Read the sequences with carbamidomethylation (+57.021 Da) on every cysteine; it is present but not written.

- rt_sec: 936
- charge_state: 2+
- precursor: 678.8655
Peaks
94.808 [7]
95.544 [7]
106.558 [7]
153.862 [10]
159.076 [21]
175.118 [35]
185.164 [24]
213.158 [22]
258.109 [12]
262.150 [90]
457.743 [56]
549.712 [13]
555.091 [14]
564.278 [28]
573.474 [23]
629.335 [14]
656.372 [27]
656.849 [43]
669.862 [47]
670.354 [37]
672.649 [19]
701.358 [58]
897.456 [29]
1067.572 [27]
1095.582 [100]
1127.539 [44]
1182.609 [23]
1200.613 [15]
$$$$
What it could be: {"VLTEGRPVNESR": "99%"}
PTMs: none; Theoretical neutral mass: 1355.7157 Da; Share of listed intensity explained: 74%; Cleavages seen: 6 of 11; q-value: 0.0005; Protein: Transmembrane protein (TGME49_289380, S8F388); Protein positions: 234-245; Order not fixed by the main ion series: T3-E4, G5-R6, P7-E10
Fragment assignments: 175.118 y1; 185.164 a2; 213.158 b2; 262.150 y2; 457.743 y8^2; 564.278 y10-17^2; 629.335 y11^2; 656.372 b6; 669.862 precursor-18^2; 670.354 precursor-17^2; 701.358 y6; 897.456 y8-17; 1095.582 b10; 1127.539 y10-17; 1182.609 b11

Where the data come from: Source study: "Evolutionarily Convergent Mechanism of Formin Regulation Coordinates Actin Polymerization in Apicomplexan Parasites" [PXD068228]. Organism: Toxoplasma gondii ME49. The sample: strain: ME49; extract: in-gel tryptic digest. Protease used: trypsin. Spectra from Orbitrap Eclipse.